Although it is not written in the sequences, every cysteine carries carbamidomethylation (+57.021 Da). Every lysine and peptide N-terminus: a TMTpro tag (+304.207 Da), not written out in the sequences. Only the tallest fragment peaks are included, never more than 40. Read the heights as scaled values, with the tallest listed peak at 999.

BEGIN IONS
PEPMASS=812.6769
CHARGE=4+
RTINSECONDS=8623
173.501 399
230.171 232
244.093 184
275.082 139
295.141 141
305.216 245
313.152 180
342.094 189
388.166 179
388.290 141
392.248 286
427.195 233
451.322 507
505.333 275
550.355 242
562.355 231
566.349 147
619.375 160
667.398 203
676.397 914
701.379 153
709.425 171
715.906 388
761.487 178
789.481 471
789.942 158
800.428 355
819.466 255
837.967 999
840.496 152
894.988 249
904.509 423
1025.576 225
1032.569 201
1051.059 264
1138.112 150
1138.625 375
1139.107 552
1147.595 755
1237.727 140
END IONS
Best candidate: SIGGGIDQDPSQNPFSEDKTDK [firm]
Intensity explained: 67%
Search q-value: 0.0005
From protein: Tax1-binding protein 3 (Tax1bp3, Q9DBG9)
Neutral mass: 3246.678 Da
Residues whose order the peaks leave open: P10-Q12, P14-F15, S16-D18
Fragment annotation: DQ internal (244.093) | PSQ-H2O internal (295.141) | tag ion (305.216) | PSQ internal (313.152) | b1 (392.248) | PSQN internal (427.195) | y1 (451.322) | b2 (505.333) | y4^2+ (550.355) | b3 (562.355) | y2 (566.349) | b4 (619.375) | y3 (667.398) | b5 (676.397) | y7^2+ (715.906) | a6 (761.487) | b6 (789.481) | y9^2+ (837.967) | y10^2+ (894.988) | b7 (904.509) | b8 (1032.569) | y13^2+ (1051.059) | b9 (1147.595)

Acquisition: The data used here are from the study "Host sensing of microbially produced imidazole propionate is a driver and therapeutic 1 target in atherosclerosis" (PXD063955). Sample: Mus musculus. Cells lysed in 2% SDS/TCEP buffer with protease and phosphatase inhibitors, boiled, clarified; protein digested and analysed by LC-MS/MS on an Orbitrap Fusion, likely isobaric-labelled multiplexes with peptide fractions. The protein sample was treated with trypsin for digestion. Mass spectrometer: Orbitrap Fusion. Fragmentation method: HCD.